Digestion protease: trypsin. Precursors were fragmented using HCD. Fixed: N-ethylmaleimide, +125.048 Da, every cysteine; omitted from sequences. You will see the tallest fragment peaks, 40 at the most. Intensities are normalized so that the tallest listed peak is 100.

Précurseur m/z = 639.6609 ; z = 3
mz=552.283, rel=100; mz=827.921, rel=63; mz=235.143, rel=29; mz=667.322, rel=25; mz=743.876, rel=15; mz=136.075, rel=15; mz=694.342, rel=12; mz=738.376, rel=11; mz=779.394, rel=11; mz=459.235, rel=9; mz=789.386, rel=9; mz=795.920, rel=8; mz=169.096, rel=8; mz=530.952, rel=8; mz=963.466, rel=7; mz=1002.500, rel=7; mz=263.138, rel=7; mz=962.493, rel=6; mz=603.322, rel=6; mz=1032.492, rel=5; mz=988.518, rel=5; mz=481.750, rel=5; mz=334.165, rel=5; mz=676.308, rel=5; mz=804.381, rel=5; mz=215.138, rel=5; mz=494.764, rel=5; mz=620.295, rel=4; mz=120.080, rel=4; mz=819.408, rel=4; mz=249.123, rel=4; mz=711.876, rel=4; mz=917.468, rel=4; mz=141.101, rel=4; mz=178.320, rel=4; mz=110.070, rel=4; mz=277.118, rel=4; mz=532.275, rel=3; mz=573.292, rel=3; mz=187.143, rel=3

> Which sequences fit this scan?
1. YVPAVNQIDLHPFM[+15.9949]TR [99%]

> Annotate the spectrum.
immonium H 110.07 | immonium F 120.08 | immonium Y 136.08 | int(PA-CO) 141.10 | int(PA) 169.10 | a2 235.14 | b2 263.14 | y5++ 334.17 | y7++ 459.24 | y14+++ 552.28 | y9++ 573.29 | y5-CH4SO 603.32 | y5 667.32 | y11++ 694.34 | y12-CH4SO++ 711.88 | y12++ 743.88 | y13++ 779.39 | y14-CH4SO++ 795.92 | y6 804.38 | y14-NH3++ 819.41 | y14++ 827.92 | y7 917.47 | y8 1032.49